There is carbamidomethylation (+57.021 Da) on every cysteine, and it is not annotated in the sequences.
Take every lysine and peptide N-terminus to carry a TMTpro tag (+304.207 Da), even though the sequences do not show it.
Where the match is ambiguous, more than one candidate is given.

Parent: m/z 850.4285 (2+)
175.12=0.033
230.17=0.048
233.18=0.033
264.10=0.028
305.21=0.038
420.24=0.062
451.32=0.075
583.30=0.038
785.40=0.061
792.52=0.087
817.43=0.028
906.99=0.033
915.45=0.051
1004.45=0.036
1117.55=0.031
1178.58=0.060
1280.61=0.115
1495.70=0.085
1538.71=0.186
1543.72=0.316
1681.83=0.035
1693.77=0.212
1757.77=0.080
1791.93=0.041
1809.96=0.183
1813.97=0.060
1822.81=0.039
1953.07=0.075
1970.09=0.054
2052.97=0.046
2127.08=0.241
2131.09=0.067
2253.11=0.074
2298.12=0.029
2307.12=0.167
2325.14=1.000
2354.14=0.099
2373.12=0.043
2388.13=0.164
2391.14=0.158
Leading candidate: DYTTPANEELSR
ID confidence: 0.90
Calculated monoisotopic mass: 1698.8385 Da
Intensity explained: 10%
Cleavages seen: 4 of 11
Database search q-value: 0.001
Measured neutral mass: 1698.842 Da
Order taken from the database: P5-S11
Fragment annotation: y11 = 1280.61, b1 = 420.24, b4 = 785.40, y8 = 915.45, whole tag = 305.21, b2 = 583.30, y1 = 175.12, y10 = 1117.55

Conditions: The biological material was derived from Python bivittatus. Sample details: material: heart ventricle tissue; mixed: pooled feeding timepoints (TMT multiplex). Digest: trypsin. Instrument = Q Exactive HF-X. These are deconvoluted peaks, so an ion of higher charge, the precursor included, can appear at its 1+ m/z.